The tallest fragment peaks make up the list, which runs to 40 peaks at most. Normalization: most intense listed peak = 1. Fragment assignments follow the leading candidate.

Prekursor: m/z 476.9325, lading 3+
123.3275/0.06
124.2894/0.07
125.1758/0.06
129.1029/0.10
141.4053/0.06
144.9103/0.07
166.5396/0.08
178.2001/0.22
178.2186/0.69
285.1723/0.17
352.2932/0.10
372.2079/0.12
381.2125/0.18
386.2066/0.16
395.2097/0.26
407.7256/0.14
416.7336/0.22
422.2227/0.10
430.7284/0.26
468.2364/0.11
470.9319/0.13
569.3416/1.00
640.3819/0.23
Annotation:
569.34  y5
285.17  y5^2+
640.38  y6
395.21  b6^2+
430.73  b7^2+
386.21  b6-H2O^2+
470.93  precursor-H2O^3+
Best match: EKRTHHAPLSPR, probability 0.60
Precursor neutral mass: 1427.776 Da

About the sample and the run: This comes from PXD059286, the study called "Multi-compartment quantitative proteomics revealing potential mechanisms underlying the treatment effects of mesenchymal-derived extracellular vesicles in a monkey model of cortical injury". Taxon: Macaca mulatta. The sample: material: depleted plasma; health: cortical injury of primary motor cortex; time: 14 days after injury (before second infusion). Digestion: trypsin. Spectra were acquired by HCD fragmentation; the instrument was Orbitrap Fusion Lumos.